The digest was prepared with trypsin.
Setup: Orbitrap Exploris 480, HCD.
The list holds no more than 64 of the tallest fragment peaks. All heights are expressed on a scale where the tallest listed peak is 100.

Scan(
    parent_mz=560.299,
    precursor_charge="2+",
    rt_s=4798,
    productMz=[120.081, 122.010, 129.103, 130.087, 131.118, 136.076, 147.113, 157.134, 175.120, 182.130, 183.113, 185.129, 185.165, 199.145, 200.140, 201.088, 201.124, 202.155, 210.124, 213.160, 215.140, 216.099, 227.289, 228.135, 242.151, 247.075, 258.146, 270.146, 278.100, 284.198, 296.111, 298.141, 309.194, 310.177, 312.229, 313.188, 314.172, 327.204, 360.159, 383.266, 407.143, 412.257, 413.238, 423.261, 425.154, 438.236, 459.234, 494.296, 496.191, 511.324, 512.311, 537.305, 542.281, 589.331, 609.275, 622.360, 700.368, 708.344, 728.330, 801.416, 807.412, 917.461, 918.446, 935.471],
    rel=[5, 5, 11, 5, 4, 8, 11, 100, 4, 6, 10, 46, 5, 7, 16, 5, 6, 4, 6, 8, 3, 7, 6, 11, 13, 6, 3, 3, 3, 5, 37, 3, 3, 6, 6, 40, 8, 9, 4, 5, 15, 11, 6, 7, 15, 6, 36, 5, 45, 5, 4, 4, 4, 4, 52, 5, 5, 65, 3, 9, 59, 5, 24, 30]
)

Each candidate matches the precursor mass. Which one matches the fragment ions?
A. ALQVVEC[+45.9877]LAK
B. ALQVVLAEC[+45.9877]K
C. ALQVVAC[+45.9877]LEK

B fits best. b and y ions matched to peaks: 9 for A, 12 for B and 9 for C.

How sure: 0.99
Labelled peaks: {"y1": 147.113, "y2": 296.111, "y3": 425.154, "y4": 496.191, "y5": 609.275, "y6": 708.344, "y7": 807.412, "y8": 935.471, "b2": 185.129, "b3": 313.188, "b4": 412.257, "b5": 511.324, "y1-H2O": 129.103, "y1-NH3": 130.087, "y2-H2O": 278.100, "y3-H2O": 407.143, "y8-H2O": 917.461, "y8-NH3": 918.446, "y8-H2O^2": 459.234, "b5-NH3": 494.296, "a2": 157.134, "internal-VL-CO": 185.165, "internal-VV": 199.145, "internal-QV-CO": 200.140, "internal-AE": 201.088, "internal-VL": 213.160, "internal-QV": 228.135, "internal-LQ": 242.151, "internal-VLA": 284.198, "internal-VVL": 312.229, "internal-LAE": 314.172, "internal-QVV": 327.204, "internal-VVLA": 383.266, "internal-VLAE": 413.238}